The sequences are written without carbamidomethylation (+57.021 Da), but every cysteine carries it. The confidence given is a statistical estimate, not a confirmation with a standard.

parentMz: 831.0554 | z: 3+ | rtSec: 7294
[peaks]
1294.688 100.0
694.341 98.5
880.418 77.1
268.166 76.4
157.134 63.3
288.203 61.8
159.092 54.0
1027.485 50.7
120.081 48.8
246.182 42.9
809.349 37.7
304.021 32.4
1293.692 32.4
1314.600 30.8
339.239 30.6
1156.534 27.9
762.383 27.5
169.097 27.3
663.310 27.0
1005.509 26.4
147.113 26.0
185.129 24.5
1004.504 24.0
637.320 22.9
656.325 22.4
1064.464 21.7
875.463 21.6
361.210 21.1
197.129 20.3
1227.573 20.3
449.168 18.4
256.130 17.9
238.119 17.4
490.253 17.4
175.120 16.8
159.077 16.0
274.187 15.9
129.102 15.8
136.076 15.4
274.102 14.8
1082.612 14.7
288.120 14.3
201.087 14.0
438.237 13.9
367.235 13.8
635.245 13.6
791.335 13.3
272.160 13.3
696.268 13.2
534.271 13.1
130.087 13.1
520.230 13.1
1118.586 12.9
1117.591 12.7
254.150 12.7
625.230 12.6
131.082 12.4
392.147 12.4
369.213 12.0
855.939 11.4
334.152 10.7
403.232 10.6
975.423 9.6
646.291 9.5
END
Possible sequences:
1. AISGEMGYPSALSAEFWGFEDVK (0.99)
PTMs: none; Molecular formula: C114H163N25O36S; Theoretical neutral mass: 2490.1413 Da; Matched intensity: 56%; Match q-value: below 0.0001; Protein match: 2-methylcitrate dehydratase (prpD, A0AAI8MPE0); Protein's organism: Helicobacter cinaedi; Neutral mass: 2490.144 Da; Order not fixed by the main ion series: A1-I2, G4-G7, P9-A11
Ions assigned:
120.081  immonium F
129.102  y1-H2O
130.087  y1-NH3
131.082  internal-SA-CO
136.076  immonium Y
147.113  y1
157.134  a2
159.077  internal-SA
159.092  immonium W
185.129  b2
201.087  internal-AE
238.119  internal-PSA-H2O
246.182  y2
254.150  b3-H2O
256.130  internal-PSA
272.160  b3
274.102  internal-SGE
288.120  internal-SAE
361.210  y3
369.213  internal-PSAL
392.147  internal-FED
449.168  internal-GFED
490.253  y4
637.320  y5
646.291  b7
694.341  y6
791.335  b8-H2O
809.349  b8
880.418  y7
975.423  b10-H2O
1027.485  y8
1064.464  b11
1156.534  y9
1227.573  y10
1314.600  y11

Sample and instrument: Organism of origin: Helicobacter cinaedi CCUG 18818 = ATCC BAA-847. Peptides were generated by digestion with trypsin. Mass spectrometer: Q Exactive HF.